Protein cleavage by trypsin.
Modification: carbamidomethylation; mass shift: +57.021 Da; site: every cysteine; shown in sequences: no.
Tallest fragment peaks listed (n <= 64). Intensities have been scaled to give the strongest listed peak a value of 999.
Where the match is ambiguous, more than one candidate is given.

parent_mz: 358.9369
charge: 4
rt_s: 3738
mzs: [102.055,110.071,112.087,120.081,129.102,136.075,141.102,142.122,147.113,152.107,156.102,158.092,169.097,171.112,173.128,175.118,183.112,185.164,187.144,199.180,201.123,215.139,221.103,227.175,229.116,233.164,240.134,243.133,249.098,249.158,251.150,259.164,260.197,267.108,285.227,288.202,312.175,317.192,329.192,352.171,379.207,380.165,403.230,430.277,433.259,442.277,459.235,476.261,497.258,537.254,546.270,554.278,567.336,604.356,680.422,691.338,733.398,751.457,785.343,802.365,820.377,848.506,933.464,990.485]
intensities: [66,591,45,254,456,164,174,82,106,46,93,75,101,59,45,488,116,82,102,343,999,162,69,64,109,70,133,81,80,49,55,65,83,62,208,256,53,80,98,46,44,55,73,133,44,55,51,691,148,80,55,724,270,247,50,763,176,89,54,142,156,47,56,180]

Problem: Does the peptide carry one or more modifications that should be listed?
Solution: No, none.

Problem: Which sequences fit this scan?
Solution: DLLTGLEHGGGAHR 0.99

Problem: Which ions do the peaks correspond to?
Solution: imm(E) (102.055); imm(H) (110.071); imm(R-NH3) (112.087); y1-NH3 (158.092); internal-GL (171.112); y1 (175.118); internal-LT-CO (187.144); internal-LL-CO (199.180); a2 (201.123); internal-LT (215.139); internal-LL (227.175); b2 (229.116); internal-LE (243.133); internal-EH-H2O (249.098); internal-EH (267.108); y2 (312.175); y5 (497.258); y6-NH3 (537.254); y11++ (546.270); y6 (554.278); y7 (691.338); y8-H2O (802.365); y8 (820.377); y9 (933.464); y10 (990.485)

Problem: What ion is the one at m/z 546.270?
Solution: The m/z 546.270 peak is y11++, meaning the last 11 residues (TGLEHGGGAHR), charge 2+.

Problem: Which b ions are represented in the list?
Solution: b2.